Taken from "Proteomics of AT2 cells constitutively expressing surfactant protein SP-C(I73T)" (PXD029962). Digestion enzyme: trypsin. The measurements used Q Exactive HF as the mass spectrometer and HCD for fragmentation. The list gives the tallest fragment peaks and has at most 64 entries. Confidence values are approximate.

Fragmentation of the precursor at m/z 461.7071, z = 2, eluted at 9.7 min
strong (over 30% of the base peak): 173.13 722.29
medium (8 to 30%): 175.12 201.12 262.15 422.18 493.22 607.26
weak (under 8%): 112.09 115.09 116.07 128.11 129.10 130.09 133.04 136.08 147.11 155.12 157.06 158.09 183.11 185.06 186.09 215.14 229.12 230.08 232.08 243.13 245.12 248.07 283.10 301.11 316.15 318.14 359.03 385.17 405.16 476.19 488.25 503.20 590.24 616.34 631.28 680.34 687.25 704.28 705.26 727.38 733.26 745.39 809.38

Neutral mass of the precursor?
The expression (m/z − 1.00728) × 2 evaluates to 921.400 Da.

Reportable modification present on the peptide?
Yes, carbamidomethylation on C6.

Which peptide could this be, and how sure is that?
- SLDNAC(+57.02)SR (confident, 99%)

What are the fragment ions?
imm(R-17) = 112.09, imm(C(cam)) = 133.04, y(1)-17 = 158.09, a(2) = 173.13, y(1) = 175.12, b(2)-18 = 183.11, int. NA = 186.09, b(2) = 201.12, int. LD = 229.12, int. DN = 230.08, int. AC(+57.02) = 232.08, y(2)-17 = 245.12, int. C(+57.02)S = 248.07, y(2) = 262.15, int. DNA = 301.11, b(3) = 316.15, y(3)-17 = 405.16, y(3) = 422.18, y(4)-17 = 476.19, y(4) = 493.22, y(5)-17 = 590.24, y(5) = 607.26, y(6)-18 = 704.28, y(6)-17 = 705.26, y(6) = 722.29

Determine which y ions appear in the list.
y1, y2, y3, y4, y5 and y6.

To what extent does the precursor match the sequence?
+2.4 ppm, based on a calculated m/z of 461.7060.